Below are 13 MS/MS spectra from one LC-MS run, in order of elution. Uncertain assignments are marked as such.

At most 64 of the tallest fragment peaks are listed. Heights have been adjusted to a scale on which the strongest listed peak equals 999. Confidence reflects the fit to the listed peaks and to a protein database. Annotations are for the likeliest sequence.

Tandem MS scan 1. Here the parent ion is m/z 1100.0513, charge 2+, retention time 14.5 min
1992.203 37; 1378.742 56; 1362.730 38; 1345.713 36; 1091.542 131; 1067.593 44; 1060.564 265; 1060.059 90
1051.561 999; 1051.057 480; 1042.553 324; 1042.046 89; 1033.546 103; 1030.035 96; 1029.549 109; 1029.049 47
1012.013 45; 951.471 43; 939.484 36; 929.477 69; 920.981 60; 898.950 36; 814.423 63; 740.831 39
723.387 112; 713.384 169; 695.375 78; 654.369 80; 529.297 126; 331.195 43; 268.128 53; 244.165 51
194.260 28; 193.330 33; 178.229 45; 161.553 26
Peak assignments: y2 at 244.165, y3 at 331.195, y5 at 529.297, y7 at 713.384, y8 at 814.423, y9 at 951.471, y13 at 1378.742, b6 at 654.369, y7-H2O at 695.375, y16-H2O 2+ at 898.950, b7-H3PO4 at 723.387, b18-H3PO4 2+ at 929.477, prec-H3PO4 2+ at 1051.057, prec-NH3 2+ at 1091.542, prec-H3PO4 2+ isotope at 1051.561
Call: AQGQIRS(ph)PTKTHTPSPTSPK - tentative, 55% or AQGQIRSPTKT(ph)HTPSPTSPK - speculative, 25%

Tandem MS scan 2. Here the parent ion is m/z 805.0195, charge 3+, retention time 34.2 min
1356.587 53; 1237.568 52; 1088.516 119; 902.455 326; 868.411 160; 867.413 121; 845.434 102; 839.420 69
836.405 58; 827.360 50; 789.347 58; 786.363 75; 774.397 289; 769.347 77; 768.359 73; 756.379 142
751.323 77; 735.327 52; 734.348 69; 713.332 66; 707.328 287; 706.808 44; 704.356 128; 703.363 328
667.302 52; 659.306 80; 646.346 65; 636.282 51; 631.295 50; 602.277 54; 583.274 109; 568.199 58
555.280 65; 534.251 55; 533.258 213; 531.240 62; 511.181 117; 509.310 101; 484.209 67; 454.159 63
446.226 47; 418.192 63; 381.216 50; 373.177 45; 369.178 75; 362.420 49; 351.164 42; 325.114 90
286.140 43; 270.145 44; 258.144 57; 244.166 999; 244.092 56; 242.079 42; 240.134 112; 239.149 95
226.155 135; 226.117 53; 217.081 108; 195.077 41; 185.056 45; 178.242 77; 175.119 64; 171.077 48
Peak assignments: y2 at 244.166, y4 at 446.226, y5 at 533.258, y6 at 646.346, y7 at 703.363, y8 at 774.397, y9 at 845.434, y10 at 902.455, y12 at 1088.516, y13 2+ at 602.277, b7 at 786.363, y2-H2O at 226.155, y8-H2O at 756.379, b2-H2O at 239.149, b2-NH3 at 240.134, b3-NH3 at 369.178, b4-NH3 at 484.209, b5-NH3 at 583.274, b7-H2O at 768.359, b7-NH3 at 769.347, b8-H2O at 867.413, b8-NH3 at 868.411, int GEG at 244.092, int KE at 258.144, int VEG at 286.140
Call: QKEDVEGVGTS(ph)DGEGAAGLSSDPK - tentative, 60% or QKEDVEGVGT(ph)SDGEGAAGLSSDPK - speculative, 30%

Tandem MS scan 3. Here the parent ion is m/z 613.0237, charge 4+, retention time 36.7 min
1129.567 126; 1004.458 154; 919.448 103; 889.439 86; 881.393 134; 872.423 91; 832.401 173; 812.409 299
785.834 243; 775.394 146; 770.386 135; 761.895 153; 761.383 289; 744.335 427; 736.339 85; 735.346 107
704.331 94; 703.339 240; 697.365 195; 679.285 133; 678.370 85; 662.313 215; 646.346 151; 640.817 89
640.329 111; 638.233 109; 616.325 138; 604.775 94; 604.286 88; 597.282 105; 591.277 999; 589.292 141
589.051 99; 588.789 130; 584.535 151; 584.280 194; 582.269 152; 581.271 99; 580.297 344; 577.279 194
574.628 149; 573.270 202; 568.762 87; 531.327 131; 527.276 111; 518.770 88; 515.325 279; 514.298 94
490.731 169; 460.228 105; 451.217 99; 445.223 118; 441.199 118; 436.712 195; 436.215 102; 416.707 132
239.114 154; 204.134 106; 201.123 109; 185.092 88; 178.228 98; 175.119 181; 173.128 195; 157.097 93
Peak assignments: y1 at 175.119, y4 at 581.271, y5 at 744.335, y6 at 881.393, y6 2+ at 441.199, y7 2+ at 490.731, y12 2+ at 785.834, b2 at 239.114, b5 at 638.233
Call: THM(ox)HDLKDVTC(cam)DVHYENYR - good, 90%

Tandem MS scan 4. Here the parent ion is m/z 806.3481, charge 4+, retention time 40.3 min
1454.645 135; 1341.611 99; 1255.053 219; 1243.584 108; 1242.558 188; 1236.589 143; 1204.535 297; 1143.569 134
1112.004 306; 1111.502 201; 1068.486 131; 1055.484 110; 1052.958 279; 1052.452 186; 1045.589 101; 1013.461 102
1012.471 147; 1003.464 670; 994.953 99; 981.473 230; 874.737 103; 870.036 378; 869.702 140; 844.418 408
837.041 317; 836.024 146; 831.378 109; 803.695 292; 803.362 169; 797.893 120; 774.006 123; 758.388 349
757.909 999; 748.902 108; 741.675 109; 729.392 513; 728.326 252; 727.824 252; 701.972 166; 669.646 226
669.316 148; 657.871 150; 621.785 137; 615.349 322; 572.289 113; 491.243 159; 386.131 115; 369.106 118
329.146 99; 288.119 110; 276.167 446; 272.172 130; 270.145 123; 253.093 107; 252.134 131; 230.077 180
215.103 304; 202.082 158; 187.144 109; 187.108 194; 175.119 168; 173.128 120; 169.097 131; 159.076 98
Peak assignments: y1 at 175.119, y2 at 276.167, y5 at 615.349, y6 at 729.392, y7 at 844.418, y8 at 981.473, y8 2+ at 491.243, y10 at 1242.558, y10 2+ at 621.785, y12 at 1454.645, y12 2+ at 727.824, y17 2+ at 1052.452, y17 3+ at 701.972, y19 3+ at 774.006, y21 3+ at 836.024, y22 3+ at 869.702, b2 at 215.103, b3 at 329.146, y17-H3PO4 2+ at 1003.464, y19-H3PO4 2+ at 1111.502, y21-H3PO4 2+ at 1204.535, y22-H3PO4 2+ at 1255.053, a2 at 187.108, int TG at 159.076, int NS at 202.082, int DN at 230.077, int HD at 253.093, int TGE at 288.119, y12 2+ isotope at 728.326, y22 3+ isotope at 870.036, y17 2+ isotope at 1052.958, y19-H3PO4 2+ isotope at 1112.004
Call: VDNSSLTGESEPQTRS(ph)PDC(cam)THDNPLETR - good, 85% or VDNSSLTGESEPQT(ph)RSPDC(cam)THDNPLETR - speculative, 15%

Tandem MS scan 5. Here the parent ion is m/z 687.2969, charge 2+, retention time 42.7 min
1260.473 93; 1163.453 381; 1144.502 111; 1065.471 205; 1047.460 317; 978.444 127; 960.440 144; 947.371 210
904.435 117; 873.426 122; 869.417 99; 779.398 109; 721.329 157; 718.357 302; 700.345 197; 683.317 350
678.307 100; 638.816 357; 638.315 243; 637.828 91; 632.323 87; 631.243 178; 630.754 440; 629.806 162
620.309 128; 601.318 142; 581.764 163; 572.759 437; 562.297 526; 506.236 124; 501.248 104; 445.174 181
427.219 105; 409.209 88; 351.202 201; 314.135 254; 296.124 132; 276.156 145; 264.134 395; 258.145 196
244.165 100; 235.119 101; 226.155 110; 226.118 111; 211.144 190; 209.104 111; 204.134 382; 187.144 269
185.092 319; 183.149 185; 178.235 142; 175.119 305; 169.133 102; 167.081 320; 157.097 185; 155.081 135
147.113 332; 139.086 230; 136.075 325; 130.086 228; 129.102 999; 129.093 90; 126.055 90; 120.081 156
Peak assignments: y1 at 147.113, y2 at 204.134, y3 at 351.202, y5 at 562.297, y8 at 947.371, y10 at 1163.453, y11 2+ at 630.754, b2 at 211.144, b4 at 427.219, y1-H2O at 129.102, y1-NH3 at 130.086, y7-H3PO4 at 718.357, y9-H3PO4 at 978.444, y10-H3PO4 at 1065.471, y11-H3PO4 2+ at 581.764, b4-H2O at 409.209, a2 at 183.149, int PSE-H2O at 296.124, int PSE at 314.135, int PSEM at 445.174, immonium F at 120.081
Call: IPSEMSS(ph)PNFGK - fair, 70% or IPSEMS(ph)SPNFGK - speculative, 25%

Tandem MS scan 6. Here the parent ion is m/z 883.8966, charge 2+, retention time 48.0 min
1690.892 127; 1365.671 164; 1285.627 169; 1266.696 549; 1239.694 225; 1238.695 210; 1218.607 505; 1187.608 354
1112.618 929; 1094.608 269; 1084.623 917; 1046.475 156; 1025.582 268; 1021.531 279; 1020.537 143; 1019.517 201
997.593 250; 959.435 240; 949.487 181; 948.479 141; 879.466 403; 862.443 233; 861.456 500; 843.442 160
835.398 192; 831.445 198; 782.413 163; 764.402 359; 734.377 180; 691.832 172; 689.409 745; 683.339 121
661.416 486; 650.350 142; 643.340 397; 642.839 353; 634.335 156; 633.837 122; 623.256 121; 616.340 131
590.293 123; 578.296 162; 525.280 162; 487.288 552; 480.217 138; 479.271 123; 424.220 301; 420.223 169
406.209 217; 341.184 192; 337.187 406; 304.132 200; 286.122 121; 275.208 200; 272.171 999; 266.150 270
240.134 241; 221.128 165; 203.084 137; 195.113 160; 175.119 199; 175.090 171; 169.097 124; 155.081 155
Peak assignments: y2 at 275.208, y4 at 487.288, y5 at 650.350, y9 at 1021.531, b2 at 203.084, b3 at 304.132, y12-H3PO4 at 1218.607, y13-H3PO4 at 1365.671, y13-H3PO4 2+ at 683.339, b3-H2O at 286.122, a2 at 175.090
Call: MATFGS(ph)AGSINYPDKK - firm, 98%

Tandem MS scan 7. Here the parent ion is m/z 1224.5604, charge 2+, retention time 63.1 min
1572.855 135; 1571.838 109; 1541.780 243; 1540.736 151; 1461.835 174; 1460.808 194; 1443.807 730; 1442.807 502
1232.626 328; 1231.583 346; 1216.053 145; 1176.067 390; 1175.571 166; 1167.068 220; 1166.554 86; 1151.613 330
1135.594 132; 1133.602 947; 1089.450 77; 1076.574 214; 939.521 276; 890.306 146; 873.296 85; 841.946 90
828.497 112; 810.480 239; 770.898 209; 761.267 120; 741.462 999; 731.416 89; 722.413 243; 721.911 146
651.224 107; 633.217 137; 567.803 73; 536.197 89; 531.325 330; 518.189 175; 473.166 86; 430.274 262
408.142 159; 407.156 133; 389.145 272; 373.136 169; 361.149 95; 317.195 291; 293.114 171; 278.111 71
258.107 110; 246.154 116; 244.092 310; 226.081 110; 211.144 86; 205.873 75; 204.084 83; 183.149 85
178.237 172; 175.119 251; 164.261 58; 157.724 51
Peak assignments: y1 at 175.119, y2 at 246.154, y3 at 317.195, y4 at 430.274, y5 at 531.325, y7 at 741.462, y11 at 1231.583, y14 2+ at 770.898, b2 at 244.092, b3 at 407.156, b4 at 536.197, b5 at 651.224, y8-H3PO4 at 810.480, y9-H3PO4 at 939.521, y10-H3PO4 at 1076.574, y11-H3PO4 at 1133.602, y14-H3PO4 at 1442.807, y14-H3PO4 2+ at 721.911, b2-H2O at 226.081, b3-H2O at 389.145, b4-H2O at 518.189, b5-H2O at 633.217, b6-H2O at 761.267, prec-H3PO4 2+ at 1175.571, prec-NH3 2+ at 1216.053, int PL-CO at 183.149, int PL at 211.144, int QE at 258.107, int NY at 278.111, int YE at 293.114, int EDQ at 373.136, int YED at 408.142, y14-H3PO4 2+ isotope at 722.413, prec-H3PO4 2+ isotope at 1176.067, y14-H3PO4 isotope at 1443.807
Call: ENYEDQEPLVGHES(ph)PITLAAR - firm, 99%

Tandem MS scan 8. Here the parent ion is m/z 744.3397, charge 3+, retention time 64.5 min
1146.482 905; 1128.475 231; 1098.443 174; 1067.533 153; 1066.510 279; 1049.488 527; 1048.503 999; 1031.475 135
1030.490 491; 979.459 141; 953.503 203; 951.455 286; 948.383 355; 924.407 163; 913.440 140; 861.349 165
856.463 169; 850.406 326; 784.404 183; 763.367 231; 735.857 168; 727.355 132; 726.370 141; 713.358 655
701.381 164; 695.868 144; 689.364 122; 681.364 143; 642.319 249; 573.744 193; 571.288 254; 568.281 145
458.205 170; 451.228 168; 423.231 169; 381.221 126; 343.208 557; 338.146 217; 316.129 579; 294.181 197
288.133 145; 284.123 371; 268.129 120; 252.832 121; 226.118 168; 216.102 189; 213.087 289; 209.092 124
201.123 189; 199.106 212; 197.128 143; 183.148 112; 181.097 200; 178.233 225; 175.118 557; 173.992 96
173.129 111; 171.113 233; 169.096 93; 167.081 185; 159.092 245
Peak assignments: y1 at 175.118, y3 at 343.208, y7 at 861.349, y8 at 948.383, y10 at 1146.482, y10 2+ at 573.744, b2 at 316.129, b5 at 571.288, b6 at 642.319, b7 at 713.358, b8 at 784.404, b9 at 913.440, y7-H3PO4 at 763.367, y8-H3PO4 at 850.406, y9-H3PO4 at 951.455, y10-H3PO4 at 1048.503, y10-H2O at 1128.475, a2 at 288.133, int AP at 169.096, int PT-CO at 171.113, int PT-H2O at 181.097, int PT at 199.106, immonium W at 159.092
Call: WEIAAAAAETAPTSTYSS(ph)PAR - fair, 75% or WEIAAAAAETAPTSTYS(ph)SPAR - speculative, 20%

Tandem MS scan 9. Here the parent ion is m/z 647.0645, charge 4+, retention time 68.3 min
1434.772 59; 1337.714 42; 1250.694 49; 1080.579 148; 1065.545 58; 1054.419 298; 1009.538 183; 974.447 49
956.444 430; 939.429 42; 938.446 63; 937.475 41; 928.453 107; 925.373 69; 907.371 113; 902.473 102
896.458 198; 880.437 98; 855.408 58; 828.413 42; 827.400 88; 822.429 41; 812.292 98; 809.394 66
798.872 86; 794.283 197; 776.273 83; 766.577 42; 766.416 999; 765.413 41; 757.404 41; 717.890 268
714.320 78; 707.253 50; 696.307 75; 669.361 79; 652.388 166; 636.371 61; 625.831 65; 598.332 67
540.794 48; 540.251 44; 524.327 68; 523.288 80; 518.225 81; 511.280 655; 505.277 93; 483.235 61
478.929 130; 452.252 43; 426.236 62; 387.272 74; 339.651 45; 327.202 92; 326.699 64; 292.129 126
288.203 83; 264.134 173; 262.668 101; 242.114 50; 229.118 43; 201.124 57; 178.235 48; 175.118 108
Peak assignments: y1 at 175.118, y2 at 288.203, y3 at 387.272, y4 at 524.327, y4 2+ at 262.668, y6 at 652.388, y6 2+ at 326.699, y8 at 896.458, y9 at 1009.538, y9 2+ at 505.277, y10 at 1080.579, y10 2+ at 540.794, y12 at 1250.694, y13 at 1337.714, y13 2+ at 669.361, y14 at 1434.772, y14 2+ at 717.890, y14 3+ at 478.929, y15 2+ at 766.416, y15 3+ at 511.280, b7 at 812.292, b8 at 925.373, b9 at 1054.419, y15-H2O 2+ at 757.404, y16-NH3 2+ at 822.429, b4-H3PO4 at 483.235, b5-H3PO4 at 540.251, b6-H2O at 707.253, b7-H3PO4 at 714.320, b7-H2O at 794.283, b8-H3PO4 at 827.400, b8-H2O at 907.371, b9-H3PO4 at 956.444, int SL at 201.124, int PSG at 242.114, int PSGLA at 426.236, int PPSGL at 452.252, int PPSGLA at 523.288
Call: RQES(ph)GSSLEPPSGLALEDGAHVLR - good, 95%

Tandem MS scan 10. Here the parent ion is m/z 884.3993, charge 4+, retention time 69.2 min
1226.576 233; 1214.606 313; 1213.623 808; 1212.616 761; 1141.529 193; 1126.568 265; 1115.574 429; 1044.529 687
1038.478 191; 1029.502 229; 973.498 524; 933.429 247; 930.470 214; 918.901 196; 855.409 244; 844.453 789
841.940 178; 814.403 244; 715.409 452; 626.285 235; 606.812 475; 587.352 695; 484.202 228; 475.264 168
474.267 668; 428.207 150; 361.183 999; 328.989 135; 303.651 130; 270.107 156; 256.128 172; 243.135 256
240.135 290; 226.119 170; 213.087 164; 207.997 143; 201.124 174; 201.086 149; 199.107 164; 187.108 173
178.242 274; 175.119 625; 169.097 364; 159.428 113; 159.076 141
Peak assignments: y1 at 175.119, y3 at 361.183, y4 at 474.267, y5 at 587.352, y6 at 715.409, y7 at 844.453, y8 at 973.498, y9 at 1044.529, y10 at 1115.574, y11 at 1212.616, y11 2+ at 606.812, b5 at 484.202, a2 at 187.108, int PA at 169.097, int AE at 201.086, int PD at 213.087, int PAA at 240.135, int SPA at 256.128, int DGP at 270.107, y11 isotope at 1213.623
Call: VDGPDVALKDS(ph)DQVAQSDGEESPAAEEQLLGER - tentative, 45% or VDGPDVALKDSDQVAQSDGEES(ph)PAAEEQLLGER - speculative, 30% or VDGPDVALKDSDQVAQS(ph)DGEESPAAEEQLLGER - speculative, 15%

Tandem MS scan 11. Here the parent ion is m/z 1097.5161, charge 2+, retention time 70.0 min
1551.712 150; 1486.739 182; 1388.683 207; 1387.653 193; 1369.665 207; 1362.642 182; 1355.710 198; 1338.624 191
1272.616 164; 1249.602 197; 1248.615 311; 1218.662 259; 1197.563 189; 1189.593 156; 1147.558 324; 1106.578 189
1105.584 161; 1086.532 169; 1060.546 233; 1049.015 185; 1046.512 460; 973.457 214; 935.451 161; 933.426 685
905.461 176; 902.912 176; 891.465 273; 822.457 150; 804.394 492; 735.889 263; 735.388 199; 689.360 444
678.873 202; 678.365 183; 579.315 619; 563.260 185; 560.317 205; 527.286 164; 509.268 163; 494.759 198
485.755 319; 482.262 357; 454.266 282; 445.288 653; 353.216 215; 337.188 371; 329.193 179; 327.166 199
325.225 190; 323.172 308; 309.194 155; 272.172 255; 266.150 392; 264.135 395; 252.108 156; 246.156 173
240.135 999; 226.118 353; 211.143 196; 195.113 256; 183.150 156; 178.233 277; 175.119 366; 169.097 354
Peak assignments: y1 at 175.119, y2 at 272.172, y8 at 973.457, y9 at 1086.532, y12 at 1387.653, y13 at 1486.739, y10-H2O at 1197.563, y12-H2O at 1369.665, b6-H3PO4 at 509.268
Call: S(ph)LSPAATVTAELHYEQGSPR - fair, 75% or SLSPAAT(ph)VTAELHYEQGSPR - speculative, 10%

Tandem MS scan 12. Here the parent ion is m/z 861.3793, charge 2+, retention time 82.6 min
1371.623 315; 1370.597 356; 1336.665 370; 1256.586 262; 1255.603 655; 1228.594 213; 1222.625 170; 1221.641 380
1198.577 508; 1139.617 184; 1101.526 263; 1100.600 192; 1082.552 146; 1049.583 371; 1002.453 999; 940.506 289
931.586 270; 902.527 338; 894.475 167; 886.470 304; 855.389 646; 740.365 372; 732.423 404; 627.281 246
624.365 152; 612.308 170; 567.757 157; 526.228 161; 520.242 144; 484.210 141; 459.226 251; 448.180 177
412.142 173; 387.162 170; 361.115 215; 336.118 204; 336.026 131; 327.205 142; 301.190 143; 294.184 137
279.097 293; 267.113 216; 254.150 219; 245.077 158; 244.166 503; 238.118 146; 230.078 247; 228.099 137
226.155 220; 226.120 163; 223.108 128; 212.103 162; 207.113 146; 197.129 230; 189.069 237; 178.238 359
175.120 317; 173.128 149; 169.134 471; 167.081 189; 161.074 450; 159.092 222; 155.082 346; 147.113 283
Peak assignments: y1 at 147.113, y2 at 244.166, y4 at 526.228, y5 at 627.281, y6 at 740.365, y7 at 855.389, y8 at 1002.453, y9 at 1101.526, y10 at 1198.577, y11 at 1255.603, b2 at 189.069, y2-H2O at 226.155, y3-H3PO4 at 327.205, y10-H3PO4 at 1100.600, a2 at 161.074, int GPV at 254.150, int YDG at 336.118, int PVFD at 459.226
Call: GMYDGPVFDLTTT(ph)PK - good, 95%

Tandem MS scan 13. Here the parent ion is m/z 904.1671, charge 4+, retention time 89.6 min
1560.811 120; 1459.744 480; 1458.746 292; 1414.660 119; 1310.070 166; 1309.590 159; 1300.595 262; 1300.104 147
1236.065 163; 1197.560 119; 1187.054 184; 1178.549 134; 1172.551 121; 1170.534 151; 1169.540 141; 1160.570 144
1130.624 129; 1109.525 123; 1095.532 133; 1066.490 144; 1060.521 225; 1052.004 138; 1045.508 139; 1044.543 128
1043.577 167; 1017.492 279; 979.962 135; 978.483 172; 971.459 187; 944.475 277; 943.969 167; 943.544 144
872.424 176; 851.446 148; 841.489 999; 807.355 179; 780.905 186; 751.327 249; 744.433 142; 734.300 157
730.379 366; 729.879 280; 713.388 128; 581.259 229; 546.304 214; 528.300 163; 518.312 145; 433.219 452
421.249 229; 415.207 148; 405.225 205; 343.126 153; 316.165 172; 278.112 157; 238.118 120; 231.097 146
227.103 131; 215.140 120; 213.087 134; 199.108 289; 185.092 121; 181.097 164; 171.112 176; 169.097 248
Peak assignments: y7 at 744.433, y8 at 841.489, y8 2+ at 421.249, y10 at 1043.577, y11 at 1130.624, y15 at 1458.746, y15 2+ at 729.879, y19 2+ at 943.969, b7 at 751.327, b10 at 1066.490, y20-H3PO4 2+ at 978.483, b4-H2O at 343.126, b7-NH3 at 734.300, int PAF at 316.165, y15 2+ isotope at 730.379, y19 2+ isotope at 944.475, y15 isotope at 1459.744
Call: SGSEYNLPAFMSLYS(ph)PTETPSGSSTTPSSGRPLK - fair, 80%

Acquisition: Sample species: Mus musculus. Mice were injected in the cortex or striatum with mouse alpha-synuclein preformed fibrils (PFFs) or monomeric alpha-synuclein as control to model early synucleinopathy. Phosphoproteomics of sensorimotor cortex homogenates 3 months post-injection compares PFF- versus monomer-injected animals for each injection site. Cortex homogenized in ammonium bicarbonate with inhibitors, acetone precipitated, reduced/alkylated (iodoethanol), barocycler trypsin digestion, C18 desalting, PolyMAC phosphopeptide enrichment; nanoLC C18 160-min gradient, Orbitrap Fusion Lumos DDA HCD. The sample: strain: C57; material: sensorimotor cortex homogenate; treatment: alpha-synuclein preformed fibrils; time: 3 months post-injection; extract: phosphopeptide enrichment (PolyMAC). Digestion was done with trypsin. Run on Orbitrap Fusion Lumos, fragmented with HCD.